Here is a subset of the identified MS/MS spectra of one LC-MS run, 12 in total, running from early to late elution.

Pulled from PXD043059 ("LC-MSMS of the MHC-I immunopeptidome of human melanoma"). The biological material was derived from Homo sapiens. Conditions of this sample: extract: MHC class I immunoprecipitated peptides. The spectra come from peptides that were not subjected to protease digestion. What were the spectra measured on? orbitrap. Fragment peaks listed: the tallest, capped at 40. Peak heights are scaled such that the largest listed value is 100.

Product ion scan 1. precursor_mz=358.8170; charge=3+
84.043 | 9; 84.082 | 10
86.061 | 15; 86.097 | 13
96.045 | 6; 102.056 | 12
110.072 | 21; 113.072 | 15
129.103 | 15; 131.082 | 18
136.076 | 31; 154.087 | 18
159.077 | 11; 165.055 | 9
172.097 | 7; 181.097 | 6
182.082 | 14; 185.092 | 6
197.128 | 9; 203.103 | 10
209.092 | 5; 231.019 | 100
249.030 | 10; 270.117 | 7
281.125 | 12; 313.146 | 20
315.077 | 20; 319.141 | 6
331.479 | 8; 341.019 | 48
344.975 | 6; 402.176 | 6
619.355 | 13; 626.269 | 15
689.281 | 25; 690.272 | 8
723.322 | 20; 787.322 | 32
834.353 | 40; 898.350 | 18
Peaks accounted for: y1 +Y (182.082), y2 +H (319.141), y5 +SHM(ox) (690.272), y6 +P (787.322), b2 +GT (159.077), y3-64 (402.176), y5-64 (626.269), y6-64 (723.322), y7-18 (898.350), a2 (131.082), imm(E-18) (84.043), imm(E) (102.056), imm(H) (110.072), imm(Y) (136.076)
Best candidate: GTEPSHM(ox)HY - 0.99
Mods: oxidation on M7; Protein: Galactocerebrosidase (GALC, P54803)

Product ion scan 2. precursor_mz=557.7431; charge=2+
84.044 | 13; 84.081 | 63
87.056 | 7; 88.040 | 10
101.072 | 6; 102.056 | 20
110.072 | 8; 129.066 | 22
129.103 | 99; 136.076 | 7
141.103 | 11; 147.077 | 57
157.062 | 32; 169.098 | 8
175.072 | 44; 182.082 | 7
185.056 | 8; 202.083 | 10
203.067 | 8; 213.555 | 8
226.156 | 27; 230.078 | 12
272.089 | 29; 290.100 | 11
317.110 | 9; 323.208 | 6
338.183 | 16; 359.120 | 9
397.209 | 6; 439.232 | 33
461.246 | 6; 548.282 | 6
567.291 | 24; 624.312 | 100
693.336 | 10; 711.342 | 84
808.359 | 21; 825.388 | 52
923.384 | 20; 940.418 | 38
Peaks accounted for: y1 +Y (182.082), y2 +R (338.183), y3 +T (439.232), y4 +Q (567.291), y5 +G (624.312), y6 +S (711.342), y7 +N (825.388), y8 +D (940.418), b2 +SS (175.072), b3 +D (290.100), y6-18 (693.336), y7-17 (808.359), y8-17 (923.384), b2-18 (157.062), b3-18 (272.089), a2 (147.077), internal SD-18 (185.056), internal NS (202.083), internal SD (203.067), internal DN (230.078), internal SDN (317.110), imm(Q-17) (84.044), imm(N) (87.056), imm(D) (88.040), imm(Q) (101.072), imm(Y) (136.076)
Best candidate: SSDNSGQTRY - 0.99
Mods: none

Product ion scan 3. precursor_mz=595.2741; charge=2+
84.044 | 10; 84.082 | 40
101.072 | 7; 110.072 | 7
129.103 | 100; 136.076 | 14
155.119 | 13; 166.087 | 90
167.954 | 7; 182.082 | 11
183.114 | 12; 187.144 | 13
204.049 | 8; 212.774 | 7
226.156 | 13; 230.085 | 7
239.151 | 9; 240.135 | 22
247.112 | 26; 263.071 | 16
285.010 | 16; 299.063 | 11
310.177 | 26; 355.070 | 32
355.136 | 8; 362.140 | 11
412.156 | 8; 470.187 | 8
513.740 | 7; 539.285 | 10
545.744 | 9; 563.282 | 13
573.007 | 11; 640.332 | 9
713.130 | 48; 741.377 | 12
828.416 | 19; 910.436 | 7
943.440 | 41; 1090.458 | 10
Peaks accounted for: y1 +Y (182.082), y2 +K (310.177), y4 +TQ (539.285), y5 +T (640.332), y6 +T (741.377), y7 +S (828.416), y8 +D (943.440), y9^2 +M(ox) (545.744), b2 +VM(ox) (247.112), b3 +D (362.140), y9-64^2 (513.740), b2-64 (183.114), imm(Q-17) (84.044), imm(K-17) (84.082), imm(Q) (101.072), imm(Y) (136.076)
Best candidate: VM(ox)DSTTTQKY - 0.99
Mods: oxidation on M2; Protein: Pre-mRNA-processing-splicing factor 8 (PRPF8, Q6P2Q9)

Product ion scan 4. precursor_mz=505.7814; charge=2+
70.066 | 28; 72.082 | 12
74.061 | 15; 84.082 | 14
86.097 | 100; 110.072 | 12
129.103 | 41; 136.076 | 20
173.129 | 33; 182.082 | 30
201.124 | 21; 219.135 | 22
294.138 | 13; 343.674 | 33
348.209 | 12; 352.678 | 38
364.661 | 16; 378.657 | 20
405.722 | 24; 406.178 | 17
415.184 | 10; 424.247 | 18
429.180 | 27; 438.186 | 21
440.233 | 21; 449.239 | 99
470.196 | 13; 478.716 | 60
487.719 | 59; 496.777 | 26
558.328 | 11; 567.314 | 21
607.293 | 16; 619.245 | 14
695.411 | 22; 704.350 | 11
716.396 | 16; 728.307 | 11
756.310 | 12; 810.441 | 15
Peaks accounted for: y1 +Y (182.082), y5 (567.314), y6 +K (695.411), y6^2 (348.209), y7 +D (810.441), y7^2 (405.722), y8^2 +S (449.239), b2 +LS (201.124), y8-18^2 (440.233), a2 (173.129), parent-18^2 (496.777), imm(V) (72.082), imm(T) (74.061), imm(K-17) (84.082), imm(L/I) (86.097), imm(Y) (136.076)
Best candidate: LSDKKVGTY - 0.99
Mods: none; Protein: 1-phosphatidylinositol 4,5-bisphosphate phosphodiesterase beta-1 (PLCB1, Q9NQ66)

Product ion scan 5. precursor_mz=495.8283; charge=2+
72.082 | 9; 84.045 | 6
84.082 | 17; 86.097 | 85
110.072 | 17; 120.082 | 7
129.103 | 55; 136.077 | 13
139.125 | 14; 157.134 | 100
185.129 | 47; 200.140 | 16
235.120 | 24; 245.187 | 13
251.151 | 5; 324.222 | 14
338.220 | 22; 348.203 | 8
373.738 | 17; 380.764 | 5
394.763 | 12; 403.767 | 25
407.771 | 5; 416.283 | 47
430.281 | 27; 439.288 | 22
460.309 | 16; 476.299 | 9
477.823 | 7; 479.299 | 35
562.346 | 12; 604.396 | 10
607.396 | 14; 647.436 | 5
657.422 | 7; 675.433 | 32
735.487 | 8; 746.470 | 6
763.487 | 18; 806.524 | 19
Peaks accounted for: y2 +II (245.187), y4 +PH (479.299), y5 +K (607.396), y6 +K (735.487), y7 +A (806.524), y7^2 (403.767), y8^2 +L (460.309), b2 +AL (185.129), b7 (746.470), b7^2 (373.738), b8^2 +I (430.281), a2 (157.134), internal AK (200.140), internal PH (235.120), internal HI (251.151), internal PHI (348.203), internal KPHI (476.299), imm(K-17) (84.082), imm(L/I) (86.097), imm(H) (110.072)
Best candidate: ALAKKPHII - 0.99
Mods: none; Protein: Probable ATP-dependent RNA helicase DDX47 (DDX47, Q9H0S4)

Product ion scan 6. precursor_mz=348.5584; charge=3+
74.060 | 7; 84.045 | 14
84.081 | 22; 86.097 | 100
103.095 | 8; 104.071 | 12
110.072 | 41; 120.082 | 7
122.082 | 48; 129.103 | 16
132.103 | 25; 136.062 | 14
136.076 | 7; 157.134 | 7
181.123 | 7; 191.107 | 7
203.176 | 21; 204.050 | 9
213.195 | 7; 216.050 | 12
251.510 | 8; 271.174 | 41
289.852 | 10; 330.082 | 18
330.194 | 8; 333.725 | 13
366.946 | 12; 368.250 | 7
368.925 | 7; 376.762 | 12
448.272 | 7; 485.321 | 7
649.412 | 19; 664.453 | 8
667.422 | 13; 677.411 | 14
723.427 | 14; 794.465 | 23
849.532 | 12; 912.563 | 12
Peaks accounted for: y1 +L (132.103), b4 (485.321), b8 (912.563), y5-18^2 (271.174), b6-17 (667.422), b6-18^2 (333.725), b8-17^2 (448.272), imm(T) (74.060), imm(K-17) (84.081), imm(L/I) (86.097)
Best candidate: KRVTKALDL - 0.90
Mods: none; Protein: DNA ligase 3 (LIG3, P49916)

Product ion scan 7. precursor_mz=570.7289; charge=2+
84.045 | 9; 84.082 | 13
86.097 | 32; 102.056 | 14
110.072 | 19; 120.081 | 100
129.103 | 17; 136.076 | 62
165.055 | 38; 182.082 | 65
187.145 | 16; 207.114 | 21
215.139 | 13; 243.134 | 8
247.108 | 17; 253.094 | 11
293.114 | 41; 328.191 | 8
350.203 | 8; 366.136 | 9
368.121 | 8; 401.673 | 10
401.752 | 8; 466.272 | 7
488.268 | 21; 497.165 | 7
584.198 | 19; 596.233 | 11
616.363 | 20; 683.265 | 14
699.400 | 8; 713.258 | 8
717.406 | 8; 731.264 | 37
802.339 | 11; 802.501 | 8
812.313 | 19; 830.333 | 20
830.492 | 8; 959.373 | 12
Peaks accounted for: y1 +Y (182.082), b6 (731.264), b6^2 (366.136), b7 +V (830.333), b8 +E (959.373), y2-18 (293.114), b6-18 (713.258), a2 (207.114), a7 (802.339), internal DH (253.094), internal DHD (368.121), internal EDHD (497.165), imm(E-18) (84.045), imm(E) (102.056), imm(H) (110.072), imm(F) (120.081), imm(Y) (136.076)
Best candidate: FSEDHDVEY - 0.90
Mods: none; Protein: Beta-galactosidase (GLB1, P16278)

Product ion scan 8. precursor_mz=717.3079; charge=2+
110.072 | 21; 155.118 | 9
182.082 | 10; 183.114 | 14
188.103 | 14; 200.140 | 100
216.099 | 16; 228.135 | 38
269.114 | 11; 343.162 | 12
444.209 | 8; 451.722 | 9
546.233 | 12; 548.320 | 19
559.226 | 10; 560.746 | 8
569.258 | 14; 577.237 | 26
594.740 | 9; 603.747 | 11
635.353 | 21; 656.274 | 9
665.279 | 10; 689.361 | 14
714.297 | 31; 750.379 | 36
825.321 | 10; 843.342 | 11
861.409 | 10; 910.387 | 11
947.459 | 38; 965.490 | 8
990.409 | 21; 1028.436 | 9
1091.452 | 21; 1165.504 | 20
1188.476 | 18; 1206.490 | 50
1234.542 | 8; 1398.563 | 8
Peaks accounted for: y1 +Y (182.082), y2 +S (269.114), y6 (577.237), y7 +H (714.297), y8 +E (843.342), y9 +F (990.409), y10 +T (1091.452), y10^2 (546.233), y11 +D (1206.490), y11^2 (603.747), b2 +NL (228.135), b3 +D (343.162), b4 +T (444.209), b10 (1028.436), b11 +H (1165.504), y6-18 (559.226), y8-18 (825.321), y11-18 (1188.476), y11-18^2 (594.740), a2 (200.140), imm(H) (110.072)
Best candidate: NLDTFEHGGGHSY - 0.99
Mods: none; Protein: Transcription factor SOX-6 (SOX6, P35712)

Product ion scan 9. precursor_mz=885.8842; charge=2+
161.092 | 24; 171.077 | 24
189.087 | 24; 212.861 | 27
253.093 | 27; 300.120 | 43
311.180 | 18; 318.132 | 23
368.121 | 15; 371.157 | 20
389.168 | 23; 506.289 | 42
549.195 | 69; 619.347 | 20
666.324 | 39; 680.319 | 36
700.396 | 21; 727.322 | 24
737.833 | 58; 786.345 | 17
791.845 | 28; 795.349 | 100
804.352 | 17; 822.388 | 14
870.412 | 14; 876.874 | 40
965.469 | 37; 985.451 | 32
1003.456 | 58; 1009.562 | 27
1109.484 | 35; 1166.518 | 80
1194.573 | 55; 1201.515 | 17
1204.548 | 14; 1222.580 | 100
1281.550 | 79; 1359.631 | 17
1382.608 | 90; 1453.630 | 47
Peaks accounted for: y4 (549.195), y8 (1003.456), y9 +Y (1166.518), y10 +D (1281.550), y11 +T (1382.608), y12 +A (1453.630), y12^2 (727.322), y13^2 +E (791.845), b2 +TS (189.087), b3 +E (318.132), b4 +A (389.168), b10 (1109.484), b11 +L (1222.580), b12 +H (1359.631), b12^2 (680.319), b13^2 +D (737.833), b14^2 +D (795.349), y8-18 (985.451), b2-18 (171.077), b3-18 (300.120), b4-18 (371.157), b11-18 (1204.548), b14-18^2 (786.345), a2 (161.092), a11 (1194.573), parent-18^2 (876.874), internal HD (253.093), internal HDD (368.121)
Best candidate: TSEATDYGRQLHDDY - 0.99
Mods: none; Protein: Reticulocalbin-2 (RCN2, Q14257)

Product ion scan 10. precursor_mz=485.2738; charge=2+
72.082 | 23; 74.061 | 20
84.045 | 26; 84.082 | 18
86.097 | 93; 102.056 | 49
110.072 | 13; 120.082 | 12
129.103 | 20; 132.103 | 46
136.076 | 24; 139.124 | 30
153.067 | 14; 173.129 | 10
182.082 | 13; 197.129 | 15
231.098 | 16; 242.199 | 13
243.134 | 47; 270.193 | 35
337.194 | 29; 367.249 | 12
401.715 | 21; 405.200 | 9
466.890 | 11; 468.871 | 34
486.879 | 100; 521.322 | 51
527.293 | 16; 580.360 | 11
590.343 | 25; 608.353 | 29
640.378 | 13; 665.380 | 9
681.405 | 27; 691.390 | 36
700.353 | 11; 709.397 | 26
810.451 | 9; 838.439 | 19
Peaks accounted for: y1 +L (132.103), y7 (700.353), b2 +RL (270.193), b3 +P (367.249), b5 +PG (521.322), b6 +S (608.353), b7 +T (709.397), b8 +E (838.439), y2-18 (243.134), b6-18 (590.343), b7-18 (691.390), a2 (242.199), a6 (580.360), a7 (681.405), a8 (810.451), internal TE (231.098), imm(T) (74.061), imm(E-18) (84.045), imm(L/I) (86.097), imm(E) (102.056)
Best candidate: RLPPGSTEL - 0.99
Mods: none; Protein: Regulator of G-protein signaling 12 (RGS12, O14924)

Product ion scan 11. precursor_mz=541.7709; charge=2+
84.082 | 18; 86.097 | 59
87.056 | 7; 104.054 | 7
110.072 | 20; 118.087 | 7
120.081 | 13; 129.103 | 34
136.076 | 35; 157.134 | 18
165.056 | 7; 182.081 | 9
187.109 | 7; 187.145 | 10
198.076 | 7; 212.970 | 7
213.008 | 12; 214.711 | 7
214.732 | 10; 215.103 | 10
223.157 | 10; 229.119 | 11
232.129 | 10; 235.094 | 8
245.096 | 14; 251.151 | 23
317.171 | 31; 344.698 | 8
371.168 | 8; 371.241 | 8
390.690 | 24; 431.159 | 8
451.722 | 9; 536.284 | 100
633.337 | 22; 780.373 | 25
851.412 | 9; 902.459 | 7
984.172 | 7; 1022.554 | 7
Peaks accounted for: y1 +V (118.087), y2 +N (232.129), b2 +HL (251.151), b5 +LGD (536.284), b6 +P (633.337), b6^2 (317.171), b7 +M(ox) (780.373), b7^2 (390.690), b8 +A (851.412), y2-17 (215.103), a2 (223.157), internal PM(ox) (245.096), internal DPM(ox)A (431.159), imm(L/I) (86.097), imm(N) (87.056), imm(M) (104.054), imm(H) (110.072)
Best candidate: HLLGDPM(ox)ANV - 0.99
Mods: oxidation on M7; Protein: Protein YIF1A (YIF1A, O95070)

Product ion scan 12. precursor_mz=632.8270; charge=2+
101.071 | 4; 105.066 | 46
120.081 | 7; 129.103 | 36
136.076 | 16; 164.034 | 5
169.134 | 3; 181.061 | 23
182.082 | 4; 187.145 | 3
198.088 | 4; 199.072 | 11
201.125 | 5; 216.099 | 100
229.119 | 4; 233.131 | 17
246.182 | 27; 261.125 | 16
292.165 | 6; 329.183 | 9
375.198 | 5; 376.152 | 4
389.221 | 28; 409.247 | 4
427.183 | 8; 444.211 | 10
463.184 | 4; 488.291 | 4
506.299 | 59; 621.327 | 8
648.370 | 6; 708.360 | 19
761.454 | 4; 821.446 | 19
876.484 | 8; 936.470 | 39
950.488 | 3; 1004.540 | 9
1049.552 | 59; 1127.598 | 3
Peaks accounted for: y2 +KV (246.182), y3 +Y (409.247), y4 +P (506.299), y5 +D (621.327), y6 +S (708.360), y7 +I (821.446), y8 +D (936.470), y9 +L (1049.552), b2 +SQ (216.099), b3 +L (329.183), b4 +D (444.211), y4-18 (488.291), b2-18 (198.088), b2-17 (199.072), b4-17 (427.183), internal IS (201.125), internal LD (229.119), internal PY-28 (233.131), internal PY (261.125), internal YK (292.165), internal DPY (376.152), internal PYK (389.221), internal SDPY (463.184), imm(Q) (101.071), imm(Y) (136.076)
Best candidate: SQLDISDPYKV - 0.99
Mods: none; Protein: Interferon regulatory factor 4 (IRF4, Q15306)